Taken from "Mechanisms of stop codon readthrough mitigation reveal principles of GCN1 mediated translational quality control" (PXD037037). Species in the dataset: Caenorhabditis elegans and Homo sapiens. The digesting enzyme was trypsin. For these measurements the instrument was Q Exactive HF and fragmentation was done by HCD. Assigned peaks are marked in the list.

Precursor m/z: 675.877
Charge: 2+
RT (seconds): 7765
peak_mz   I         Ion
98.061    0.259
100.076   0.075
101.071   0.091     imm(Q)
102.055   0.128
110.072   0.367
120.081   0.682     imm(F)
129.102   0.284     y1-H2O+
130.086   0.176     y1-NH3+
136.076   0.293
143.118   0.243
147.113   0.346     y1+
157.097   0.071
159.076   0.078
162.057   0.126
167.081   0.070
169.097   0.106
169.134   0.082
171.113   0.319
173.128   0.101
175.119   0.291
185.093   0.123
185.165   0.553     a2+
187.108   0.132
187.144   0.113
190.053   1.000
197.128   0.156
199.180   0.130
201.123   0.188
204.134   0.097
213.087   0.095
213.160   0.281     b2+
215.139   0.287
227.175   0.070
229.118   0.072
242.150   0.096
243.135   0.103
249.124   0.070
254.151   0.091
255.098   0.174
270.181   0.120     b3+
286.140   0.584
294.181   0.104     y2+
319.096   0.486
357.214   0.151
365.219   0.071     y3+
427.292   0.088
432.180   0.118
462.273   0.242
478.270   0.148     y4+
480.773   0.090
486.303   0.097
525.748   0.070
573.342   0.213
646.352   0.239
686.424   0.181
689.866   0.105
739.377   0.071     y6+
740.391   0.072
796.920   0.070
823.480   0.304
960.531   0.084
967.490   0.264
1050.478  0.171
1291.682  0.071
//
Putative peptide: VLGTIQNFP(ox)AFK 70%
Neutral mass: 1349.739 Da